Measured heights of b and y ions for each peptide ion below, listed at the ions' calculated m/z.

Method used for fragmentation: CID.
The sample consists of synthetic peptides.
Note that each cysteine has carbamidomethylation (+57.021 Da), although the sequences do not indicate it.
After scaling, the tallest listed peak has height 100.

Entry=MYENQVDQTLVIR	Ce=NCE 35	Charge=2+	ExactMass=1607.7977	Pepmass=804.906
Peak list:
288.203 <26> (y2)
295.111 <6> (b2)
387.271 <38> (y3)
424.154 <15> (b3)
500.355 <24> (y4)
538.197 <50> (b4)
593.333 <6> (y10 2+)
601.403 <32> (y5)
657.854 <15> (y11 2+)
666.255 <29> (b5)
729.462 <21> (y6)
739.386 <21> (y12 2+)
765.324 <38> (b6)
844.489 <100> (y7)
880.351 <26> (b7)
943.557 <53> (y8)
1008.409 <15> (b8)
1071.616 <15> (y9)
1109.457 <26> (b9)
1185.659 <91> (y10)
1222.541 <24> (b10)
1314.701 <9> (y11)
1321.609 <24> (b11)
1434.693 <21> (b12)

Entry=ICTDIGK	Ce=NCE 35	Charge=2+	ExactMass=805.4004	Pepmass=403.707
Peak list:
147.113 <2> (y1)
204.134 <5> (y2)
274.122 <41> (b2)
317.218 <44> (y3)
347.165 <6> (y6 2+)
375.170 <3> (b3)
432.245 <4> (y4)
490.197 <26> (b4)
533.293 <100> (y5)
603.281 <2> (b5)
660.302 <1> (b6)
693.324 <48> (y6)

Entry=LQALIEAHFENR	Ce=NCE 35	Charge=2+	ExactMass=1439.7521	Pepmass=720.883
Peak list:
242.150 <15> (b2)
289.162 <15> (y2)
313.187 <29> (b3)
418.204 <10> (y3)
426.271 <17> (b4)
451.709 <2> (y7 2+)
508.251 <5> (y8 2+)
512.285 <2> (b9 2+)
539.355 <7> (b5)
565.273 <59> (y4)
576.806 <5> (b10 2+)
600.312 <41> (y10 2+)
633.828 <5> (b11 2+)
664.341 <15> (y11 2+)
668.398 <7> (b6)
702.332 <49> (y5)
739.435 <5> (b7)
773.369 <54> (y6)
876.494 <22> (b8)
902.411 <100> (y7)
1015.496 <68> (y8)
1023.562 <10> (b9)
1128.580 <20> (y9)
1152.605 <20> (b10)
1199.617 <37> (y10)
1266.648 <5> (b11)

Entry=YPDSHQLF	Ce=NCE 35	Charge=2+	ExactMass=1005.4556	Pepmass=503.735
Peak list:
166.086 <25> (y1)
261.123 <7> (b2)
279.170 <14> (y2)
300.624 <1> (b5 2+)
364.654 <30> (b6 2+)
373.677 <3> (y6 2+)
376.150 <5> (b3)
407.229 <100> (y3)
421.196 <91> (b7 2+)
422.203 <56> (y7 2+)
463.182 <1> (b4)
544.288 <2> (y4)
600.241 <12> (b5)
631.320 <5> (y5)
728.300 <27> (b6)
746.347 <20> (y6)
841.384 <30> (b7)
843.400 <18> (y7)

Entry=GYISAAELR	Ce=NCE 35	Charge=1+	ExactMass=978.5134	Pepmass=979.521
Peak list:
288.203 <91> (y2)
334.176 <18> (b3)
417.246 <25> (y3)
421.208 <16> (b4)
488.283 <30> (y4)
492.245 <30> (b5)
559.320 <57> (y5)
563.282 <36> (b6)
646.352 <50> (y6)
692.325 <100> (b7)
759.436 <57> (y7)
805.409 <68> (b8)
922.499 <9> (y8)

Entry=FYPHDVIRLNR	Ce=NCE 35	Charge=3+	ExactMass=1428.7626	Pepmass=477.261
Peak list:
311.139 <15> (b2)
385.753 <3> (y6 2+)
443.267 <2> (y7 2+)
511.796 <3> (y8 2+)
560.323 <100> (y9 2+)
641.854 <1> (y10 2+)

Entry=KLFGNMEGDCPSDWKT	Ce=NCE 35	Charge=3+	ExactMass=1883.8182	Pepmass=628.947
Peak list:
242.186 <2> (b2)
248.160 <18> (y2)
318.653 <1> (y5 2+)
367.179 <41> (y6 2+)
389.255 <5> (b3)
410.705 <7> (b7 2+)
434.240 <20> (y3)
439.215 <3> (b8 2+)
446.276 <3> (b4)
447.195 <25> (y7 2+)
496.729 <13> (b9 2+)
533.219 <13> (y9 2+)
549.267 <9> (y4)
560.319 <10> (b5)
576.744 <81> (b10 2+)
597.740 <14> (y10 2+)
636.299 <4> (y5)
663.260 <4> (y11 2+)
668.787 <9> (b12 2+)
691.360 <11> (b6)
720.282 <1> (y12 2+)
726.300 <49> (b13 2+)
733.352 <92> (y6)
748.793 <5> (y13 2+)
819.340 <100> (b14 2+)
820.402 <39> (b7)
822.327 <13> (y14 2+)
877.424 <7> (b8)
878.869 <5> (y15 2+)
883.387 <99> (b15 2+)
893.382 <11> (y7)
992.451 <16> (b9)
1008.409 <3> (y8)
1065.431 <8> (y9)
1152.481 <19> (b10)

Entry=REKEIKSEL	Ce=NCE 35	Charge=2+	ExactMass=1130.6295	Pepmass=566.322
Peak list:
261.145 <2> (y2)
286.151 <3> (b2)
348.177 <7> (y3)
392.737 <56> (b6 2+)
414.246 <11> (b3)
436.253 <19> (b7 2+)
476.271 <16> (y4)
488.271 <4> (y8 2+)
500.775 <100> (b8 2+)
543.289 <36> (b4)
589.356 <14> (y5)
656.373 <31> (b5)
718.398 <4> (y6)
784.468 <57> (b6)
846.493 <1> (y7)
871.500 <6> (b7)
975.536 <2> (y8)

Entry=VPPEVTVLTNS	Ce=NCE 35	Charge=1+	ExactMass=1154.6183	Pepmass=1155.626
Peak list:
423.224 <31> (b4)
522.292 <11> (b5)
623.340 <25> (b6)
634.341 <3> (y6)
722.408 <86> (b7)
835.492 <100> (b8)
936.540 <30> (b9)
959.504 <13> (y9)
1050.583 <53> (b10)
1056.557 <16> (y10)

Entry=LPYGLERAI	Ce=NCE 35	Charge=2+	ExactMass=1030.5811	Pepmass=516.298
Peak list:
211.144 <6> (b2)
359.240 <4> (y3)
374.207 <4> (b3)
411.229 <16> (y7 2+)
415.232 <2> (b7 2+)
431.229 <4> (b4)
450.751 <8> (b8 2+)
459.756 <100> (y8 2+)
488.283 <11> (y4)
544.313 <2> (b5)
601.367 <6> (y5)
658.388 <23> (y6)
673.356 <2> (b6)
821.452 <23> (y7)
900.494 <1> (b8)
918.504 <4> (y8)

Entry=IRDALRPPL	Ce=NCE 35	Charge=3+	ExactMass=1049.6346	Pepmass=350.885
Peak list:
132.102 <1> (y1)
193.113 <1> (b3 2+)
229.155 <9> (y2)
241.658 <1> (y4 2+)
270.192 <2> (b2)
285.174 <10> (b5 2+)
298.200 <98> (y5 2+)
326.207 <38> (y3)
363.224 <74> (b6 2+)
385.219 <4> (b3)
411.751 <100> (b7 2+)
456.257 <16> (b4)
460.277 <7> (b8 2+)
469.283 <7> (y8 2+)
482.309 <32> (y4)
569.341 <2> (b5)
595.393 <5> (y5)